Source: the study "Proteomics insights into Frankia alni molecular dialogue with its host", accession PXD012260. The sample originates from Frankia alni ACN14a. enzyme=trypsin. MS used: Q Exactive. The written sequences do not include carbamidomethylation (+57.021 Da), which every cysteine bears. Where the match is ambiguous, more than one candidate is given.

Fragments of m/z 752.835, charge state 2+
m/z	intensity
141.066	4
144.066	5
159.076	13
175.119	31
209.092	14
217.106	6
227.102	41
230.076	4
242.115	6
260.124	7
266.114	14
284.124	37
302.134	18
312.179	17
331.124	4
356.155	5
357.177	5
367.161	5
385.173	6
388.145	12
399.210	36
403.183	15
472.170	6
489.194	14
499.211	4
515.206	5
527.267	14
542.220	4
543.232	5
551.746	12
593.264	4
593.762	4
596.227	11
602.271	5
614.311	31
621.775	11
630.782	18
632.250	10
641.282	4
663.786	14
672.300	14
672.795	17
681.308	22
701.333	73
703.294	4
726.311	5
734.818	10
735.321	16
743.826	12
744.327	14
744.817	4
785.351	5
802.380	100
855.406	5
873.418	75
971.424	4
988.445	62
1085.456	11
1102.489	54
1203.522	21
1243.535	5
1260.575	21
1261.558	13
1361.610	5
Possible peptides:
1) [+42.0106]-TTGTNDATSSQSHR (very high, 99%)
Monoisotopic mass: 1503.6550 Da
Intensity explained: 78%
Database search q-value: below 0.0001
Source protein: Dienelactone hydrolase domain-containing protein (FRAAL2875, Q0RLT5)
Peak annotations: 141.066: internal TG-H2O, 144.066: b1+, 159.076: internal TG, 175.119: y1+, 227.102: b2-H2O+, 230.076: internal ND, 242.115: internal TGT-H2O, 260.124: internal TGT, 284.124: b3-H2O+, 302.134: b3+, 312.179: y2+, 331.124: internal TND, 385.173: b4-H2O+, 388.145: internal GTND, 399.210: y3+, 403.183: b4+, 499.211: b5-H2O+, 527.267: y4+, 543.232: y10-NH3++, 551.746: y10++, 593.264: y11-H2O++, 593.762: y11-NH3++, 602.271: y11++, 621.775: y12-H2O++, 630.782: y12++, 632.250: b6+, 672.300: y13-H2O++, 672.795: y13-NH3++, 681.308: y13++, 701.333: y6+, 703.294: b7+, 743.826: prec-H2O++, 744.327: prec-NH3++, 785.351: y7-NH3+, 802.380: y7+, 855.406: y8-H2O+, 873.418: y8+, 971.424: y9-NH3+, 988.445: y9+, 1085.456: y10-NH3+, 1102.489: y10+, 1243.535: y12-NH3+, 1361.610: y13+